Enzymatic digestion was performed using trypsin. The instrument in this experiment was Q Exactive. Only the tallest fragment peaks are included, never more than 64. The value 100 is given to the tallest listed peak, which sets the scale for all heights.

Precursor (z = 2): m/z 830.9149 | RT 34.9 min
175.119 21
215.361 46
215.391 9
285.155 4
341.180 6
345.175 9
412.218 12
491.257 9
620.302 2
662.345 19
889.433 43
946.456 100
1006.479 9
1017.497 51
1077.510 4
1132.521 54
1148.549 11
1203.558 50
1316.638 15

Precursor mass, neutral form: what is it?
In daltons, 1659.815, from (m/z − 1.00728) × 2.

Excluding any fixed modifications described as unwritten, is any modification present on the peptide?
None.

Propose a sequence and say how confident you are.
{"VSGTLADAGPTAESQTR": 0.99}

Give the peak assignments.
946.456 (y9), 1132.521 (y11), 1017.497 (y10), 1203.558 (y12), 889.433 (y8), 175.119 (y1), 1316.638 (y13), 491.257 (y4), 345.175 (b4), 620.302 (y5)

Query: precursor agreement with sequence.
The error is +5.3 ppm, given a calculated m/z of 830.9105.